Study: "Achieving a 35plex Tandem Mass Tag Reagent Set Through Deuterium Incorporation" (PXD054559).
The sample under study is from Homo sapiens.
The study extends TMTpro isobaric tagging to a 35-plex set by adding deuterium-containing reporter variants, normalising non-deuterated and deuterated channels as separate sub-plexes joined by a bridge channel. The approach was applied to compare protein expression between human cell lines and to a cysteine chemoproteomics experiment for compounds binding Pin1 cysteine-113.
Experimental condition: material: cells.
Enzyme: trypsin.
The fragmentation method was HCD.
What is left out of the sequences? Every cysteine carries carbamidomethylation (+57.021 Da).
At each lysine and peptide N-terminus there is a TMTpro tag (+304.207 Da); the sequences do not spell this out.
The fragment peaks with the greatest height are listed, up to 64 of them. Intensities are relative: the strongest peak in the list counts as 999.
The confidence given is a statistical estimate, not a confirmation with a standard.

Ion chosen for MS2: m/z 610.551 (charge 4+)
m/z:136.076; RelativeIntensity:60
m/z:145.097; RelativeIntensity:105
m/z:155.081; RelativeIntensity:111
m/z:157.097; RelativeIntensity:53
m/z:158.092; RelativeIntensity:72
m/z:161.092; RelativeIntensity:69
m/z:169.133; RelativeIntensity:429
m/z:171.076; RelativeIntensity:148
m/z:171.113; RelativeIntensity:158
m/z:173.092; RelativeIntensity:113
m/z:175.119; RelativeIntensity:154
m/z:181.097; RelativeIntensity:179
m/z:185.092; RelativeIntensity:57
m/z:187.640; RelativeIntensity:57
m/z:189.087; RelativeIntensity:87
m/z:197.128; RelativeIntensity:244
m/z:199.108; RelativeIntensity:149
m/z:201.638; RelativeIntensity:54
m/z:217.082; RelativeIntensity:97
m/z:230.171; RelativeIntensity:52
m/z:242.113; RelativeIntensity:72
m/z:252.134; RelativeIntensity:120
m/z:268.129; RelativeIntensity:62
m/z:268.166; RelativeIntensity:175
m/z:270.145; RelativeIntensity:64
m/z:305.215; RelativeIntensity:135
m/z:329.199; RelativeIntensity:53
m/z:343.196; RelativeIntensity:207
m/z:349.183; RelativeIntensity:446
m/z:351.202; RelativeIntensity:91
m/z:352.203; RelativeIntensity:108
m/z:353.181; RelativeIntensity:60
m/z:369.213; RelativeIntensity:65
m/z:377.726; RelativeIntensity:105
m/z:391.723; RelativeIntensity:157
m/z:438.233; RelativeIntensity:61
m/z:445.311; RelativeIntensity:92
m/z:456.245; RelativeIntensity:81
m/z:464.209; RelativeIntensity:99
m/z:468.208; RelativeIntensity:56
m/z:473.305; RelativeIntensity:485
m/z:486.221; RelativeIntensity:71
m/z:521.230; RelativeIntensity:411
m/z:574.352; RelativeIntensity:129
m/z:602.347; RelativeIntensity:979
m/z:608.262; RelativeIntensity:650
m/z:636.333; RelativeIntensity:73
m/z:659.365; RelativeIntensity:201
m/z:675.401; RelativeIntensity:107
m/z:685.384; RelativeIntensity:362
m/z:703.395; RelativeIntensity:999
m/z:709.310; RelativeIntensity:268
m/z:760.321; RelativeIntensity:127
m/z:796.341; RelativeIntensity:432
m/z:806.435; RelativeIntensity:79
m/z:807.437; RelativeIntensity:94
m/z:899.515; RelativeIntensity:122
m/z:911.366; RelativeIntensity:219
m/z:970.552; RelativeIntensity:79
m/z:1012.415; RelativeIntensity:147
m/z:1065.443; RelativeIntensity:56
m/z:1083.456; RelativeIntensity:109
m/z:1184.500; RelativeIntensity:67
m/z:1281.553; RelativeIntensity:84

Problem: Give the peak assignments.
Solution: AT-CO internal 145.097; AT-H2O internal 155.081; SP-CO internal 157.097; y1-NH3+ 158.092; TS-CO internal 161.092; PV-CO internal 169.133; TS-H2O internal 171.076; VA internal 171.113; AT internal 173.092; y1+ 175.119; TP-H2O internal 181.097; SP internal 185.092; TS internal 189.087; PV internal 197.128; TP internal 199.108; TD internal 217.082; PTA-H2O internal 252.134; PVA internal 268.166; PTA internal 270.145; tag ion 305.215; y3+ 349.183; TPVA internal 369.213; a2+ 445.311; PVATS internal 456.245; y4+ 464.209; b2+ 473.305; PTATD internal 486.221; y5+ 521.230; a3+ 574.352; b3+ 602.347; y6+ 608.262; a4+ 675.401; b4-H2O+ 685.384; b4+ 703.395; y7+ 709.310; y8+ 796.341; b6+ 899.515; y9+ 911.366; b7+ 970.552; y10+ 1012.415; y11-H2O+ 1065.443; y11+ 1083.456; y12+ 1184.500; y13+ 1281.553

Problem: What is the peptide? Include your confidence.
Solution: PAETPVATSPTATDSTSGDSSR
ID confidence: very high

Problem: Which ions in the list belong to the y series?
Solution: y1, y3, y4, y5, y6, y7, y8, y9, y10, y11, y12 and y13.

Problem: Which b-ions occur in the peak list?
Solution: b2, b3, b4, b6 and b7.

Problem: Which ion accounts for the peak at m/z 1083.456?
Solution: Peak at m/z 1083.456, assigned y11+: the last 11 residues (ATDSTSGDSSR), charge 1+.

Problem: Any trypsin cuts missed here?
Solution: Zero missed sites.